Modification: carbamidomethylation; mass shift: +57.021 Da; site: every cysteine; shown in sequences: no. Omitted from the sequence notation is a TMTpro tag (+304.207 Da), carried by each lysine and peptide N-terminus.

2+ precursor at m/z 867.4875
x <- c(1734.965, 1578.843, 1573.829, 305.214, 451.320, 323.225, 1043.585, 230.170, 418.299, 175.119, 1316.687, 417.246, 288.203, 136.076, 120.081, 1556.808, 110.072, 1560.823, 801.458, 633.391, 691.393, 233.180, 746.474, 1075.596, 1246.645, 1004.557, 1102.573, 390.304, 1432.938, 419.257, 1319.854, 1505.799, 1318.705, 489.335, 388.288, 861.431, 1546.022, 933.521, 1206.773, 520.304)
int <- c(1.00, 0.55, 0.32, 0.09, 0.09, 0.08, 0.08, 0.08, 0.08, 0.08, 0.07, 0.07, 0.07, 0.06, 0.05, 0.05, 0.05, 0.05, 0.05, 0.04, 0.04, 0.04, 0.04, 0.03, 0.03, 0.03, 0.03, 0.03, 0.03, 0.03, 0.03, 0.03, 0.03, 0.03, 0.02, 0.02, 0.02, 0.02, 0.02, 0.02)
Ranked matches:
* LASDIEAAAVSAVGR: firm
Share of listed intensity explained: 18% | Backbone bonds with an ion: 7 of 14 | Protein: GDH/6PGL endoplasmic bifunctional protein (H6PD, A0A9F2R9E2) | Measured neutral mass: 1732.960 Da | Order taken from the database: S3-D4, I5-E6, A9-G14
Labelled peaks: 175.119 (y1) | 305.214 (cleaved tag) | 390.304 (a1) | 418.299 (b1) | 489.335 (b2) | 691.393 (b4) | 801.458 (y9) | 933.521 (b6) | 1004.557 (b7) | 1043.585 (y11) | 1075.596 (b8) | 1316.687 (y14)

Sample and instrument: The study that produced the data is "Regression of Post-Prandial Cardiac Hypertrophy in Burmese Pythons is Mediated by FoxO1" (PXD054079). Biological source: Python bivittatus. Sample conditions: material: heart ventricle tissue; mixed: pooled feeding timepoints (TMT multiplex). The proteins underwent trypsin digestion. What were the spectra measured on? Q Exactive HF-X. Fragment peaks have been charge-reduced to 1+ wherever their charge could be determined.